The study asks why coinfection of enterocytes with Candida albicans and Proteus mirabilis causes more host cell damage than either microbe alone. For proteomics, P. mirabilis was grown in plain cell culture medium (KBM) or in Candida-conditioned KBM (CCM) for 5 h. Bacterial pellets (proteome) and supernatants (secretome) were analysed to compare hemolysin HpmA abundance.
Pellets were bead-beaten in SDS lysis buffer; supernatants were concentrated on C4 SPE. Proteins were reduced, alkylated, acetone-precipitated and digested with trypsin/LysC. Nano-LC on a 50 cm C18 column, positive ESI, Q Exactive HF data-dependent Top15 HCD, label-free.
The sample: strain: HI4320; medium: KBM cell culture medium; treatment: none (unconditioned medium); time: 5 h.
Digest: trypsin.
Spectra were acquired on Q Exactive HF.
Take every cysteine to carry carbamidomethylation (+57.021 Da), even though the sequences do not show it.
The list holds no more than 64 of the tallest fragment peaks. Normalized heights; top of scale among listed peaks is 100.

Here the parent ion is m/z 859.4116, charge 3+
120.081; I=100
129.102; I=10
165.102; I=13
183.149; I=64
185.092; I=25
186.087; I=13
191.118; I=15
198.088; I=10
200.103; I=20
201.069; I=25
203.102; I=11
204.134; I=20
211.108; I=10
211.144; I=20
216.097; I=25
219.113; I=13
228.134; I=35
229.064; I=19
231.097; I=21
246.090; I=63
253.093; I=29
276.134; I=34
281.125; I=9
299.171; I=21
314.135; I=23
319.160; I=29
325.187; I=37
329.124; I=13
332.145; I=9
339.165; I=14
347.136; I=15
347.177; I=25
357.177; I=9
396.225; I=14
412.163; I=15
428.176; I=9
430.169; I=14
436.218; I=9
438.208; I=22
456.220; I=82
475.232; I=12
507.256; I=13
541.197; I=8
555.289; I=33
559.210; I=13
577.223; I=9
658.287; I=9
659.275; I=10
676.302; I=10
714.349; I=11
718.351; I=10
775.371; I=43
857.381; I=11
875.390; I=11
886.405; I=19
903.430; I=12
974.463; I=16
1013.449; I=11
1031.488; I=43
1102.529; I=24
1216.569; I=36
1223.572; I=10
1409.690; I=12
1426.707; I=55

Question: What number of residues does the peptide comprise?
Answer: The peptide is 24 residues long.

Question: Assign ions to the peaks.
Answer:
- 120.081: imm F
- 129.102: y1-H2O
- 183.149: internal PI-CO
- 185.092: internal TT-H2O
- 186.087: internal NA
- 191.118: internal AF-CO
- 198.088: internal NT-H2O
- 200.103: internal QA
- 203.102: internal TT
- 204.134: y2
- 211.144: internal PI
- 216.097: internal NT
- 219.113: internal AF
- 228.134: internal VQ
- 229.064: b2-NH3
- 231.097: internal TE
- 246.090: b2
- 253.093: internal HD
- 276.134: internal FQ
- 299.171: internal VQA
- 314.135: internal TTE-H2O
- 319.160: y3
- 325.187: internal PIN
- 329.124: b3-H2O
- 332.145: internal TTE
- 339.165: internal EVQ-H2O
- 347.136: b3
- 357.177: internal EVQ
- 396.225: internal PINA
- 438.208: y4-H2O
- 456.220: y4
- 475.232: internal QAFQ
- 555.289: y5
- 577.223: b5
- 658.287: b6-H2O
- 659.275: b6-NH3
- 676.302: b6
- 718.351: y6
- 775.371: y7
- 857.381: b8-H2O
- 875.390: b8
- 886.405: y8-NH3
- 903.430: y8
- 974.463: y9
- 1031.488: y10
- 1102.529: y11
- 1216.569: y12
- 1409.690: y14-NH3
- 1426.707: y14

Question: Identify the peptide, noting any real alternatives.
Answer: MNTTEVQAFQPINAGAQGYVHDGK
Certainty: very high

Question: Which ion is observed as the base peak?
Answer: Peak at m/z 120.081, assigned imm F: the immonium ion of phenylalanine.

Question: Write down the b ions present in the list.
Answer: b2, b3, b5, b6 and b8.

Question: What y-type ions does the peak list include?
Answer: y2, y3, y4, y5, y6, y7, y8, y9, y10, y11, y12 and y14.